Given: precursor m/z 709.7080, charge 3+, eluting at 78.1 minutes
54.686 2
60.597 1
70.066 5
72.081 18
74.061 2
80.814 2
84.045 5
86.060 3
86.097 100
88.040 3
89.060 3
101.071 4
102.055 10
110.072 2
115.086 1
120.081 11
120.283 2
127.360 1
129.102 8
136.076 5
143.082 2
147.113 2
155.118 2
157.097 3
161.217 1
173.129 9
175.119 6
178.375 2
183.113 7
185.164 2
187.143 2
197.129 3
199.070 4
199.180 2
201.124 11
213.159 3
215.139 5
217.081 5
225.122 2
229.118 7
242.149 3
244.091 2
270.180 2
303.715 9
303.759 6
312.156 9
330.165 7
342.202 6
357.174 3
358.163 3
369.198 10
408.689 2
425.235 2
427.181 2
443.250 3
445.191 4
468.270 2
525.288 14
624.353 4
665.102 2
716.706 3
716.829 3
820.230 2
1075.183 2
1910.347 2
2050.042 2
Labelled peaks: y1 +R = 175.119; y3 +GH = 369.198; y4 +V = 468.270; y5 +G = 525.288; y6 +V = 624.353; b2 +LS = 201.124; b3 +E = 330.165; b4 +L = 443.250; b2-H2O = 183.113; b3-H2O = 312.156; b4-H2O = 425.235; a2 = 173.129; internal-VG-CO = 129.102; internal-VG = 157.097; internal-IV-CO = 185.164; internal-SE-H2O = 199.070; internal-IV = 213.159; internal-SE = 217.081; internal-LD = 229.118; internal-IQ = 242.149; internal-QD = 244.091; internal-IVG = 270.180; internal-LDI = 342.202; internal-IQD = 357.174; internal-ELD = 358.163; internal-SELD = 445.191; V immonium = 72.081; E-H2O immonium = 84.045; L/I immonium = 86.097; D immonium = 88.040; Q immonium = 101.071; E immonium = 102.055; H immonium = 110.072; F immonium = 120.081
Matches: {"LSELDIIQDFSEIVGVGHR": "90%"}
Modified residues: none
Precursor mass error: +0.7 ppm
Matched intensity: 78%
Cleavages seen: 8 of 18
Residues whose order the peaks leave open: L1-S2, D5-I13, G17-H18

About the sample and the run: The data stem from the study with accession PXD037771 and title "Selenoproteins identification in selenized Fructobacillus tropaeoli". In terms of species, the sample is from Fructobacillus tropaeoli. The proteins had been digested by trypsin. Which instrument and fragmentation? Q Exactive HF and HCD.